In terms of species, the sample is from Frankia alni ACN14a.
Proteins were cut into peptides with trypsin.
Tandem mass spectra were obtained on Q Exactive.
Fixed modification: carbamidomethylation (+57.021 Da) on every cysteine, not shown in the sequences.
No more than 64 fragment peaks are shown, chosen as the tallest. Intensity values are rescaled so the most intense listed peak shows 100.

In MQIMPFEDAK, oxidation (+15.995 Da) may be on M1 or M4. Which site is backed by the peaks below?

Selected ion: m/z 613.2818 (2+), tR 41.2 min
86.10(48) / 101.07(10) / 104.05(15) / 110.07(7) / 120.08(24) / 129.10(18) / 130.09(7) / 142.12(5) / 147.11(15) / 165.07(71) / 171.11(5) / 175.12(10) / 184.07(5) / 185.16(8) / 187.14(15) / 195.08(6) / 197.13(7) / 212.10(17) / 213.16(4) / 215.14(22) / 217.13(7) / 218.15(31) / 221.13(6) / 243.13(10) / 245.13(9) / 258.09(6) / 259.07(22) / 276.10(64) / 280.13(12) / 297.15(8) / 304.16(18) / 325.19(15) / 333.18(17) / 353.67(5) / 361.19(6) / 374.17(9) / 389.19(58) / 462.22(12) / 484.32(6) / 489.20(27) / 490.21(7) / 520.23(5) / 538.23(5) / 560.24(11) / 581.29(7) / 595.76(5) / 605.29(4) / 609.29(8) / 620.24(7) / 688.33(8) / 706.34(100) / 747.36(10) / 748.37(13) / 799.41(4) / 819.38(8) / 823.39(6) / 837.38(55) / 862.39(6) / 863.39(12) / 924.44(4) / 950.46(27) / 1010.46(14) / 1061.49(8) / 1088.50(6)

b_2 at 276.10, b_3 at 389.19 and y_7 at 837.38 can be matched with the modification on M1, but not with it on M4. The modification sits at M1, so the peptide is M[Oxidation]QIMPFEDAK.

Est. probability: 0.99
Identified fragments: 86.10 (imm. L/I), 101.07 (imm. Q), 104.05 (imm. M), 120.08 (imm. F), 129.10 (y_1-H2O), 130.09 (y_1-NH3), 147.11 (y_1), 212.10 (b_2-CH4SO), 217.13 (internal-PF-CO), 218.15 (y_2), 245.13 (internal-PF), 258.09 (b_2-H2O), 259.07 (b_2-NH3), 276.10 (b_2), 325.19 (b_3-CH4SO), 333.18 (y_3), 353.67 (y_6++), 361.19 (a_3), 374.17 (internal-PFE), 389.19 (b_3), 462.22 (y_4), 489.20 (internal-PFED), 520.23 (b_4), 560.24 (internal-PFEDA), 581.29 (p-CH4SO++), 609.29 (y_5), 688.33 (y_6-H2O), 706.34 (y_6), 837.38 (y_7), 950.46 (y_8), 1061.49 (y_9-NH3)